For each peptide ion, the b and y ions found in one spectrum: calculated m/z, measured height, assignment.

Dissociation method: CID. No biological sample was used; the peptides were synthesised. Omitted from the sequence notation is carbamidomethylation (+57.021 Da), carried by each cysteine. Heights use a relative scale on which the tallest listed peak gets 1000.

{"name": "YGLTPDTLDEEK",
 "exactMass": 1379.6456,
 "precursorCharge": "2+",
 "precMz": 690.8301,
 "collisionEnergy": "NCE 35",
 "msms": [[1234.547, 8, "b11"], [1217.590, 20, "y11"], [1160.568, 21, "y10"], [1105.505, 17, "b10"], [1047.484, 223, "y9"], [976.462, 17, "b9"], [946.436, 1000, "y8"], [861.435, 7, "b8"], [849.384, 25, "y7"], [748.351, 4, "b7"], [734.357, 37, "y6"], [647.304, 17, "b6"], [633.309, 13, "y5"], [609.298, 3, "y11 2+"], [580.788, 7, "y10 2+"], [532.277, 4, "b5"], [524.246, 60, "y9 2+"], [520.225, 23, "y4"], [473.722, 66, "y8 2+"], [435.224, 170, "b4"], [425.195, 1, "y7 2+"], [405.198, 13, "y3"], [367.682, 1, "y6 2+"], [334.176, 53, "b3"], [276.155, 13, "y2"], [221.092, 41, "b2"]]}

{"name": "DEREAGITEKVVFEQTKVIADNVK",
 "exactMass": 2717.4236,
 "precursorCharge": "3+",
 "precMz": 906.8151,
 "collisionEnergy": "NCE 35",
 "msms": [[1731.855, 18, "b15"], [1603.796, 82, "b14"], [1589.890, 41, "y14"], [1490.821, 283, "y13"], [1474.754, 147, "b13"], [1391.753, 555, "y12"], [1327.685, 210, "b12"], [1286.666, 602, "b23 2+"], [1244.684, 315, "y11"], [1237.684, 518, "y22 2+"], [1237.132, 518, "b22 2+"], [1228.617, 875, "b11"], [1180.111, 558, "b21 2+"], [1159.634, 270, "y21 2+"], [1129.548, 423, "b10"], [1122.597, 797, "b20 2+"], [1115.642, 489, "y10"], [1087.079, 599, "b19 2+"], [1059.594, 102, "y19 2+"], [1031.083, 547, "y18 2+"], [1030.537, 547, "b18 2+"], [1001.453, 661, "b9"], [987.583, 558, "y9"], [981.002, 654, "b17 2+"], [974.541, 368, "y17 2+"], [924.017, 199, "y16 2+"], [916.955, 351, "b16 2+"], [886.536, 1000, "y8"], [872.411, 485, "b8"], [866.431, 570, "b15 2+"], [859.496, 392, "y15 2+"], [802.402, 266, "b14 2+"], [795.448, 283, "y14 2+"], [771.363, 813, "b7"], [758.441, 636, "y7"], [745.914, 300, "y13 2+"], [737.880, 130, "b13 2+"], [696.380, 635, "y12 2+"], [664.346, 426, "b12 2+"], [659.372, 582, "y6"], [658.279, 149, "b6"], [614.812, 319, "b11 2+"], [601.258, 184, "b5"], [565.278, 337, "b10 2+"], [558.325, 81, "y10 2+"], [546.288, 277, "y5"], [530.221, 185, "b4"], [501.230, 82, "b9 2+"], [494.295, 29, "y9 2+"], [475.251, 163, "y4"], [443.771, 12, "y8 2+"], [436.709, 73, "b8 2+"], [401.178, 52, "b3"], [386.185, 44, "b7 2+"], [379.724, 50, "y7 2+"], [360.224, 298, "y3"], [330.190, 48, "y6 2+"], [301.132, 75, "b5 2+"], [273.648, 15, "y5 2+"]]}

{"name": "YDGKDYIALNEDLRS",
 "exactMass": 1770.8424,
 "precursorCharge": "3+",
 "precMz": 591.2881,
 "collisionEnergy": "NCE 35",
 "msms": [[1153.552, 10, "b10"], [1039.510, 142, "b9"], [1030.553, 1, "y9"], [926.425, 620, "b8"], [917.469, 171, "y8"], [855.388, 339, "b7"], [846.432, 195, "y7"], [833.907, 543, "b14 2+"], [804.897, 129, "y14 2+"], [755.857, 113, "b13 2+"], [747.383, 133, "y13 2+"], [742.304, 100, "b6"], [733.348, 1000, "y6"], [699.315, 322, "b12 2+"], [654.825, 32, "y11 2+"], [641.801, 433, "b11 2+"], [619.305, 543, "y5"], [597.312, 10, "y10 2+"], [579.241, 200, "b5"], [577.280, 618, "b10 2+"], [520.258, 901, "b9 2+"], [490.262, 561, "y4"], [464.214, 231, "b4"], [463.716, 375, "b8 2+"], [459.238, 164, "y8 2+"], [428.198, 324, "b7 2+"], [423.719, 310, "y7 2+"], [375.235, 265, "y3"], [371.656, 78, "b6 2+"], [367.177, 263, "y6 2+"], [336.119, 14, "b3"], [310.156, 89, "y5 2+"], [290.124, 13, "b5 2+"], [279.098, 48, "b2"], [262.151, 88, "y2"], [188.121, 5, "y3 2+"]]}

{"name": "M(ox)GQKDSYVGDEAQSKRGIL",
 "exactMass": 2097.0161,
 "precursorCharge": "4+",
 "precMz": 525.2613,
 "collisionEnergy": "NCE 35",
 "msms": [[1116.601, 1, "y10"], [983.968, 1, "b18 2+"], [975.998, 1, "y18 2+"], [947.487, 1, "y17 2+"], [927.426, 1, "b17 2+"], [925.408, 4, "b8"], [883.458, 4, "y16 2+"], [872.531, 1, "y8"], [826.340, 206, "b7"], [819.410, 3, "y15 2+"], [801.494, 3, "y7"], [761.897, 17, "y14 2+"], [718.381, 55, "y13 2+"], [713.301, 6, "b13 2+"], [673.436, 8, "y6"], [663.277, 53, "b6"], [656.314, 33, "b18 3+"], [651.001, 47, "y18 3+"], [636.849, 566, "y12 2+"], [631.994, 5, "y17 3+"], [618.620, 11, "b17 3+"], [613.753, 10, "b11 2+"], [599.613, 6, "b16 3+"], [589.307, 21, "y16 3+"], [587.315, 1000, "y11 2+"], [586.404, 5, "y5"], [576.245, 11, "b5"], [558.804, 119, "y10 2+"], [549.232, 7, "b10 2+"], [508.267, 14, "y14 3+"], [501.291, 67, "y9 2+"], [491.719, 21, "b9 2+"], [479.256, 39, "y13 3+"], [463.208, 193, "b8 2+"], [461.218, 8, "b4"], [458.309, 13, "y4"], [436.769, 30, "y8 2+"], [424.902, 233, "y12 3+"], [413.674, 111, "b7 2+"], [391.879, 25, "y11 3+"], [372.872, 9, "y10 3+"], [337.221, 3, "y6 2+"], [333.123, 11, "b3"], [332.142, 19, "b6 2+"], [302.207, 2, "y3"], [291.515, 3, "y8 3+"], [288.626, 3, "b5 2+"], [267.836, 1, "y7 3+"], [245.186, 2, "y2"], [231.112, 1, "b4 2+"], [225.150, 1, "y6 3+"], [205.064, 2, "b2"], [196.139, 1, "y5 3+"]]}

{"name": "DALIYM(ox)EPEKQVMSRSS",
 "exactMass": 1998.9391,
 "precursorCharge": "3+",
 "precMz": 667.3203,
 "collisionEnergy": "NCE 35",
 "msms": [[1334.630, 3, "b11"], [1277.615, 1, "y11"], [1206.571, 5, "b10"], [1148.573, 3, "y10"], [1078.476, 6, "b9"], [1051.520, 2, "y9"], [949.434, 38, "b8"], [947.956, 22, "b16 2+"], [922.477, 32, "y8"], [904.440, 100, "b15 2+"], [852.381, 348, "b7"], [794.383, 1000, "y7"], [794.361, 1000, "y13 2+"], [723.338, 27, "b6"], [717.353, 204, "b12 2+"], [712.829, 92, "y12 2+"], [667.818, 1, "b11 2+"], [666.324, 1, "y6"], [639.311, 165, "y11 2+"], [603.789, 46, "b10 2+"], [576.303, 43, "b5"], [574.790, 31, "y10 2+"], [567.255, 217, "y5"], [526.264, 10, "y9 2+"], [436.215, 39, "y4"], [413.239, 108, "b4"], [397.695, 5, "y7 2+"], [349.183, 13, "y3"], [333.666, 6, "y6 2+"], [300.155, 141, "b3"], [284.131, 8, "y5 2+"], [193.082, 2, "y2"], [187.071, 3, "b2"]]}

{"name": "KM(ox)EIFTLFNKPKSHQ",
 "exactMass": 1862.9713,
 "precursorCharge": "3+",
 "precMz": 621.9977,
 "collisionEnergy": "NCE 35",
 "msms": [[1365.724, 7, "b11"], [1346.722, 1, "y11"], [1268.671, 3, "b10"], [1199.653, 2, "y10"], [1140.576, 42, "b9"], [1098.605, 12, "y9"], [1026.533, 58, "b8"], [985.521, 43, "y8"], [879.464, 103, "b7"], [868.445, 599, "y14 2+"], [859.458, 1000, "b14 2+"], [838.453, 80, "y7"], [794.928, 265, "y13 2+"], [790.929, 12, "b13 2+"], [766.380, 48, "b6"], [747.413, 41, "b12 2+"], [730.406, 67, "y12 2+"], [724.410, 61, "y6"], [683.365, 9, "b11 2+"], [673.864, 73, "y11 2+"], [665.333, 34, "b5"], [634.839, 12, "b10 2+"], [596.315, 373, "y5"], [518.264, 29, "b4"], [513.770, 20, "b8 2+"], [499.262, 56, "y4"], [493.264, 77, "y8 2+"], [440.236, 4, "b7 2+"], [419.730, 17, "y7 2+"], [405.180, 9, "b3"], [383.694, 6, "b6 2+"], [371.167, 42, "y3"], [362.709, 21, "y6 2+"], [333.170, 5, "b5 2+"], [298.661, 4, "y5 2+"], [284.135, 25, "y2"], [276.138, 17, "b2"], [250.135, 4, "y4 2+"], [186.087, 1, "y3 2+"]]}

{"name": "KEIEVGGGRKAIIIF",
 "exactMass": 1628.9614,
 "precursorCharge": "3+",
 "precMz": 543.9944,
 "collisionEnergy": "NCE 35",
 "msms": [[1351.806, 1, "b13"], [1259.747, 1, "y12"], [1238.722, 1, "b12"], [1130.704, 1, "y11"], [1125.637, 1, "b11"], [1054.600, 1, "b10"], [1031.636, 5, "y10"], [974.615, 1, "y9"], [926.505, 5, "b9"], [917.593, 1, "y8"], [860.572, 1, "y7"], [770.404, 2, "b8"], [751.440, 1000, "y14 2+"], [732.948, 606, "b14 2+"], [713.383, 5, "b7"], [704.471, 4, "y6"], [686.919, 197, "y13 2+"], [676.406, 562, "b13 2+"], [656.361, 27, "b6"], [630.377, 57, "y12 2+"], [619.864, 261, "b12 2+"], [599.340, 54, "b5"], [576.376, 6, "y5"], [565.856, 111, "y11 2+"], [563.322, 30, "b11 2+"], [527.804, 22, "b10 2+"], [516.322, 17, "y10 2+"], [505.338, 6, "y4"], [500.271, 89, "b4"], [487.811, 6, "y9 2+"], [463.756, 16, "b9 2+"], [430.789, 10, "y7 2+"], [392.254, 7, "y3"], [385.706, 2, "b8 2+"], [371.229, 15, "b3"], [357.195, 8, "b7 2+"], [328.684, 9, "b6 2+"], [300.174, 7, "b5 2+"], [279.170, 130, "y2"], [258.145, 12, "b2"], [250.639, 2, "b4 2+"], [186.118, 1, "b3 2+"], [166.086, 42, "y1"]]}

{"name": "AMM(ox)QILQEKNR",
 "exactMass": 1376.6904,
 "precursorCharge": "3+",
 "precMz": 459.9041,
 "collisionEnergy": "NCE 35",
 "msms": [[961.448, 1, "b8"], [900.526, 1, "y7"], [832.406, 1, "b7"], [787.442, 2, "y6"], [704.347, 6, "b6"], [674.358, 9, "y5"], [653.834, 32, "y10 2+"], [602.297, 14, "b10 2+"], [591.263, 19, "b5"], [588.314, 1000, "y9 2+"], [546.299, 8, "y4"], [545.275, 2, "b9 2+"], [514.796, 121, "y8 2+"], [478.179, 3, "b4"], [450.767, 45, "y7 2+"], [417.257, 7, "y3"], [394.225, 59, "y6 2+"], [350.120, 14, "b3"], [337.683, 15, "y5 2+"], [289.162, 3, "y2"], [273.653, 4, "y4 2+"], [209.132, 2, "y3 2+"], [203.085, 48, "b2"], [175.119, 59, "y1"]]}

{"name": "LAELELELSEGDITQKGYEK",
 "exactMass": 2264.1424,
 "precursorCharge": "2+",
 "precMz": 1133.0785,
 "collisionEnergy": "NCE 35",
 "msms": [[1990.002, 131, "b18"], [1951.986, 3, "y17"], [1838.902, 52, "y16"], [1826.938, 42, "b17"], [1769.917, 39, "b16"], [1709.859, 182, "y15"], [1641.822, 50, "b15"], [1596.775, 362, "y14"], [1513.763, 19, "b14"], [1467.733, 543, "y13"], [1412.716, 102, "b13"], [1354.649, 1000, "y12"], [1299.631, 174, "b12"], [1267.616, 386, "y11"], [1184.604, 64, "b11"], [1138.574, 73, "y10"], [1081.552, 185, "y9"], [1076.536, 81, "y19 2+"], [1060.026, 101, "b19 2+"], [1041.018, 201, "y18 2+"], [998.540, 91, "b9"], [995.504, 32, "b18 2+"], [966.525, 503, "y8"], [919.955, 110, "y16 2+"], [911.508, 289, "b8"], [885.462, 68, "b16 2+"], [855.433, 121, "y15 2+"], [853.441, 368, "y7"], [798.891, 378, "y14 2+"], [798.424, 378, "b7"], [752.394, 123, "y6"], [734.370, 68, "y13 2+"], [677.828, 34, "y12 2+"], [669.382, 200, "b6"], [634.312, 14, "y11 2+"], [624.335, 249, "y5"], [569.791, 2, "y10 2+"], [556.298, 122, "b5"], [496.240, 296, "y4"], [439.219, 84, "y3"], [427.255, 32, "b4"]]}

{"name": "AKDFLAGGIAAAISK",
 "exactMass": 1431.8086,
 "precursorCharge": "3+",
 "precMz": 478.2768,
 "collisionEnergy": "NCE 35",
 "msms": [[1086.594, 4, "b12"], [1015.557, 1, "b11"], [944.520, 7, "b10"], [873.483, 89, "b9"], [858.504, 8, "y10"], [787.467, 51, "y9"], [760.399, 158, "b8"], [730.446, 92, "y8"], [703.377, 40, "b7"], [681.393, 2, "y14 2+"], [673.424, 49, "y7"], [646.356, 130, "b6"], [643.859, 55, "b14 2+"], [617.346, 17, "y13 2+"], [600.343, 105, "b13 2+"], [575.319, 81, "b5"], [560.340, 1000, "y6"], [543.801, 90, "b12 2+"], [508.282, 57, "b11 2+"], [489.303, 344, "y5"], [486.298, 6, "y11 2+"], [462.235, 9, "b4"], [437.245, 400, "b9 2+"], [429.756, 59, "y10 2+"], [418.266, 149, "y4"], [394.237, 91, "y9 2+"], [380.703, 42, "b8 2+"], [365.727, 48, "y8 2+"], [352.192, 18, "b7 2+"], [347.229, 70, "y3"], [337.216, 88, "y7 2+"], [323.682, 31, "b6 2+"], [315.166, 4, "b3"], [288.163, 3, "b5 2+"], [280.674, 132, "y6 2+"], [245.155, 7, "y5 2+"], [234.145, 52, "y2"], [209.637, 1, "y4 2+"], [200.139, 20, "b2"], [147.113, 6, "y1"]]}

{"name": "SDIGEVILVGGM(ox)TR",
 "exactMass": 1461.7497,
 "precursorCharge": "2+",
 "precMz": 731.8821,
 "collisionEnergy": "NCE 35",
 "msms": [[1288.645, 37, "b13"], [1260.698, 2, "y12"], [1187.598, 72, "b12"], [1147.614, 36, "y11"], [1090.593, 14, "y10"], [1040.562, 45, "b11"], [983.541, 237, "b10"], [961.550, 97, "y9"], [926.519, 672, "b9"], [862.482, 263, "y8"], [827.451, 272, "b8"], [749.397, 314, "y7"], [714.367, 250, "b7"], [688.366, 10, "y13 2+"], [636.313, 370, "y6"], [630.853, 52, "y12 2+"], [601.283, 154, "b6"], [574.311, 13, "y11 2+"], [537.245, 1000, "y5"], [502.214, 45, "b5"], [481.279, 33, "y9 2+"], [480.223, 278, "y4"], [431.744, 1, "y8 2+"], [423.202, 49, "y3"], [375.202, 2, "y7 2+"], [373.172, 9, "b4"], [316.150, 9, "b3"], [276.167, 33, "y2"]]}

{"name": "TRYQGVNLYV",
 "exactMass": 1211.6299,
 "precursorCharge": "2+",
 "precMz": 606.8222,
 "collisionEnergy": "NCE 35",
 "msms": [[1095.558, 33, "b9"], [955.488, 28, "y8"], [932.495, 373, "b8"], [819.411, 53, "b7"], [792.425, 8, "y7"], [705.368, 176, "b6"], [664.366, 15, "y6"], [548.283, 1000, "b9 2+"], [508.277, 72, "y4"], [466.751, 233, "b8 2+"], [421.219, 15, "b3"], [410.209, 8, "b7 2+"], [394.234, 20, "y3"], [353.188, 3, "b6 2+"], [281.150, 174, "y2"], [258.156, 18, "b2"]]}

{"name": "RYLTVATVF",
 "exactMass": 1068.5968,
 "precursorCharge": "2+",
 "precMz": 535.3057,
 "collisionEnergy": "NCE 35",
 "msms": [[913.503, 5, "y8"], [904.525, 337, "b8"], [805.457, 244, "b7"], [750.440, 5, "y7"], [704.409, 87, "b6"], [637.356, 11, "y6"], [633.372, 70, "b5"], [452.766, 1000, "b8 2+"], [437.239, 75, "y4"], [433.256, 62, "b3"], [403.232, 101, "b7 2+"], [366.202, 99, "y3"], [320.172, 20, "b2"], [317.190, 239, "b5 2+"], [265.155, 81, "y2"], [166.086, 157, "y1"]]}

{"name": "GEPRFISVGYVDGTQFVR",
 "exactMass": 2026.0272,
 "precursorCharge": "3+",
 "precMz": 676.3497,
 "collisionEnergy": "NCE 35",
 "msms": [[1478.727, 5, "b14"], [1440.748, 1, "y13"], [1377.680, 3, "b13"], [1327.664, 3, "y12"], [1320.658, 9, "b12"], [1205.631, 49, "b11"], [1141.564, 55, "y10"], [1106.563, 172, "b10"], [1084.542, 73, "y9"], [985.510, 2, "y17 2+"], [943.500, 114, "b9"], [926.965, 803, "b17 2+"], [921.479, 381, "y8"], [886.478, 194, "b8"], [877.431, 336, "b16 2+"], [872.462, 10, "y15 2+"], [822.410, 1000, "y7"], [803.897, 166, "b15 2+"], [787.410, 77, "b7"], [739.867, 181, "b14 2+"], [707.383, 454, "y6"], [700.378, 182, "b6"], [689.344, 208, "b13 2+"], [664.336, 435, "y12 2+"], [660.833, 376, "b12 2+"], [650.362, 137, "y5"], [620.820, 59, "y11 2+"], [603.319, 942, "b11 2+"], [571.285, 152, "y10 2+"], [553.785, 693, "b10 2+"], [549.314, 180, "y4"], [542.775, 83, "y9 2+"], [472.253, 100, "b9 2+"], [461.243, 147, "y8 2+"], [443.743, 70, "b8 2+"], [440.225, 15, "b4"], [421.256, 284, "y3"], [394.208, 8, "b7 2+"], [354.195, 5, "y6 2+"], [325.685, 9, "y5 2+"], [294.150, 9, "b5 2+"], [284.124, 6, "b3"], [275.161, 16, "y4 2+"], [274.187, 120, "y2"], [211.132, 4, "y3 2+"]]}